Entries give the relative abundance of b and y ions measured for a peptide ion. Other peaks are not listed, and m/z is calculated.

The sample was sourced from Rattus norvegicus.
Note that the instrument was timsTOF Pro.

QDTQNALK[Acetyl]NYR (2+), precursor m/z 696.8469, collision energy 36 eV
peak 244.093 39 b2;
peak 338.182 51 y2;
peak 345.140 51 b3;
peak 452.225 43 y3;
peak 473.199 46 b4;
peak 587.242 32 b5;
peak 622.331 69 y4;
peak 658.279 7 b6;
peak 735.415 53 y5;
peak 771.363 100 b7;
peak 806.452 17 y6;
peak 920.495 67 y7;
peak 1048.553 26 y8;
peak 1149.601 29 y9;
peak 1264.628 11 y10

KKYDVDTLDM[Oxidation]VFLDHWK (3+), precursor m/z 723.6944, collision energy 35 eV
peak 420.261 74 b3;
peak 423.219 70 y6^2;
peak 470.251 50 y3;
peak 539.774 34 b9^2;
peak 585.278 52 y4;
peak 603.784 55 y9^2;
peak 613.292 43 b10^2;
peak 634.356 56 b5;
peak 660.326 70 y10^2;
peak 662.826 56 b11^2;
peak 698.362 36 y5;
peak 710.850 60 y11^2;
peak 736.361 100 b12^2;
peak 749.383 40 b6;
peak 845.430 76 y6;
peak 850.430 56 b7;
peak 875.411 24 y14^2;
peak 944.499 20 y7;
peak 956.943 79 y15^2;
peak 963.515 37 b8;
peak 1020.990 64 y16^2;
peak 1078.542 32 b9;
peak 1091.534 63 y8;
peak 1206.561 42 y9;
peak 1324.645 45 b11

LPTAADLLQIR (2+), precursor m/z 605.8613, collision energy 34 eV
peak 312.192 22 b3;
peak 383.229 75 b4;
peak 416.262 63 y3;
peak 454.266 36 b5;
peak 529.346 100 y4;
peak 569.293 59 b6;
peak 642.430 60 y5;
peak 757.457 54 y6;
peak 795.461 67 b8;
peak 828.494 77 y7;
peak 899.531 41 y8;
peak 1000.579 68 y9;
peak 1097.631 97 y10

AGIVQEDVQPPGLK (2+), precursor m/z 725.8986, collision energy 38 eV
peak 242.150 43 b3;
peak 341.218 59 b4;
peak 414.271 55 y4;
peak 469.277 17 b5;
peak 511.324 53 y5;
peak 598.320 35 b6;
peak 639.382 31 y6;
peak 713.346 100 b7;
peak 738.451 6 y7;
peak 812.415 26 b8;
peak 853.478 22 y8;
peak 940.473 15 b9;
peak 982.520 31 y9;
peak 1110.579 30 y10;
peak 1209.647 29 y11

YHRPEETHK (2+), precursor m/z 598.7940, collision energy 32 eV
peak 284.172 100 y2;
peak 385.219 64 y3;
peak 514.262 70 y4;
peak 683.326 56 b5;
peak 740.357 50 y6;
peak 812.369 70 b6;
peak 896.458 48 y7;
peak 913.416 46 b7;
peak 1050.475 23 b8

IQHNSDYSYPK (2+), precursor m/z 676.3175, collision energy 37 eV
peak 695.311 100 b6;
peak 858.374 53 b7;
peak 859.383 84 y7;
peak 1108.469 61 b9;
peak 1110.485 54 y9

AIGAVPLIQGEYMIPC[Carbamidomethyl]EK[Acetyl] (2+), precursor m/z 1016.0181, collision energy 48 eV
peak 242.150 3 b3;
peak 313.187 5 b4;
peak 318.166 9 y2;
peak 412.255 12 b5;
peak 478.197 7 y3;
peak 509.308 6 b6;
peak 575.249 100 y4;
peak 622.392 8 b7;
peak 688.333 11 y5;
peak 735.476 7 b8;
peak 819.374 6 y6;
peak 863.535 6 b9;
peak 920.556 3 b10;
peak 982.437 6 y7;
peak 1049.599 2 b11;
peak 1111.480 3 y8;
peak 1168.501 2 y9;
peak 1212.662 4 b12;
peak 1296.560 2 y10;
peak 1343.703 3 b13;
peak 1456.787 3 b14;
peak 1619.781 4 y13

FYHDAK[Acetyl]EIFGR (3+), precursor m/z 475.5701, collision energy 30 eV
peak 232.140 22 y2;
peak 379.209 100 y3;
peak 402.687 28 b6^2;
peak 448.198 35 b3;
peak 492.293 74 y4;
peak 557.786 24 y9^2;
peak 563.225 37 b4;
peak 621.336 68 y5;
peak 634.262 36 b5;
peak 639.317 31 y10^2;
peak 791.441 21 y6;
peak 804.367 47 b6;
peak 862.478 26 y7;
peak 933.410 26 b7;
peak 977.505 18 y8;
peak 1046.494 3 b8

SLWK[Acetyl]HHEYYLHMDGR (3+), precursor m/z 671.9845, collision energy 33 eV
peak 201.123 18 b2;
peak 232.140 75 y2;
peak 308.137 53 y5^2;
peak 347.167 65 y3;
peak 387.203 21 b3;
peak 446.211 100 y7^2;
peak 478.208 49 y4;
peak 480.738 36 b7^2;
peak 527.742 57 y8^2;
peak 557.308 48 b4;
peak 562.270 65 b8^2;
peak 592.264 83 y9^2;
peak 615.267 34 y5;
peak 643.801 76 b9^2;
peak 660.793 44 y10^2;
peak 694.367 56 b5;
peak 700.343 73 b10^2;
peak 728.351 20 y6;
peak 729.323 77 y11^2;
peak 768.873 84 b11^2;
peak 814.375 36 y12^2;
peak 831.426 7 b6;
peak 891.414 17 y7;
peak 891.906 68 b13^2;
peak 907.415 87 y13^2;
peak 960.469 27 b7;
peak 1054.478 49 y8;
peak 1123.532 30 b8;
peak 1183.520 31 y9;
peak 1286.595 33 b9;
peak 1320.579 9 y10;
peak 1399.679 20 b10

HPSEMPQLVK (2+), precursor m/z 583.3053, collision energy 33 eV
peak 235.119 37 b2;
peak 451.194 74 b4;
peak 582.234 45 b5;
peak 584.377 60 y5;
peak 679.287 86 b6;
peak 715.417 16 y6;
peak 807.345 45 b7;
peak 844.460 31 y7;
peak 920.429 18 b8;
peak 931.492 100 y8;
peak 1019.498 53 b9;
peak 1028.544 27 y9

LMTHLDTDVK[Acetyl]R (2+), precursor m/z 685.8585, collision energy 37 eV
peak 245.132 100 b2;
peak 345.224 82 y2;
peak 346.180 65 b3;
peak 444.293 58 y3;
peak 483.238 47 b4;
peak 559.320 42 y4;
peak 596.323 45 b5;
peak 660.367 56 y5;
peak 775.394 66 y6;
peak 812.397 54 b7;
peak 888.479 65 y7;
peak 1025.537 38 y8;
peak 1026.492 54 b9;
peak 1126.585 42 y9;
peak 1257.626 31 y10

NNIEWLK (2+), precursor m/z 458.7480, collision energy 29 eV
peak 260.197 70 y2;
peak 342.177 100 b3;
peak 446.276 89 y3;
peak 575.319 71 y4;
peak 688.403 58 y5;
peak 802.446 97 y6

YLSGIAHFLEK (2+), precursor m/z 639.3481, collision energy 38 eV
peak 276.155 33 y2;
peak 389.239 60 y3;
peak 534.292 31 b5;
peak 536.308 100 y4;
peak 605.329 43 b6;
peak 673.367 37 y5;
peak 744.404 48 y6;
peak 857.488 6 y7;
peak 889.457 7 b8;
peak 914.509 57 y8;
peak 1001.541 68 y9;
peak 1002.541 48 b9;
peak 1114.625 12 y10;
peak 1131.583 32 b10